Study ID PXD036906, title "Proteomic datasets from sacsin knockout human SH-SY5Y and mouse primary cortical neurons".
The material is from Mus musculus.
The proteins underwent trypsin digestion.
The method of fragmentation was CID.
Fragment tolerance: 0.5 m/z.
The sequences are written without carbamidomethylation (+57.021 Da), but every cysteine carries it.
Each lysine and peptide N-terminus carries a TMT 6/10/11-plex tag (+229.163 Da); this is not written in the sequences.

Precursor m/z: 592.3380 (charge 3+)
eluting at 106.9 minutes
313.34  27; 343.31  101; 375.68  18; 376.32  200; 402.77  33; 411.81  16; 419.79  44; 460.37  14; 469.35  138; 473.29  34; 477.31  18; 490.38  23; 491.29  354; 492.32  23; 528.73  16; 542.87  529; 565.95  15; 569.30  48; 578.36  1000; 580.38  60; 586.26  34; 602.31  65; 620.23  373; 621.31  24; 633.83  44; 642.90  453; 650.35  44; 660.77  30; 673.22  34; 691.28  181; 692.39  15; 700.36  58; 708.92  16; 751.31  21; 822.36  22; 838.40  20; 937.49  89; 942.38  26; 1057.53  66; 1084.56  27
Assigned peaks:
ion	m/z
y2 +DK	491.29
y3 +E	620.23
y4 +A	691.28
y5 +F	838.40
y5(2+)	419.79
b1 +L	343.31
b4 +PPL	650.35
b5 +T	751.31
b6 +A	822.36
b7 +D	937.49
b7(2+)	469.35
b8 +F	1084.56
b8(2+)	542.87
b9(2+) +A	578.36
b10(2+) +E	642.90
b11(2+) +D	700.36
y2-H2O	473.29
y3-H2O	602.31
y4-H2O	673.22
b6-H2O(2+)	402.77
b9-H2O(2+)	569.30
b10-H2O(2+)	633.83
y1 or b5(2+)	376.32
y2 iso1	492.32
y3 iso1	621.31
y4 iso1	692.39
Peptide matches: {"LPPLTADFAEDK": 0.99}
Molecular formula: C76[13C]8H133N15[15N]2O24
Monoisotopic mass: 1773.9918 Da
Precursor error: +0.2 ppm
Bonds covered: 9 of 11
From protein: Albumin (ALB, P02769)
Protein's organism: Bos taurus
Stretches of unproven order: P2-L4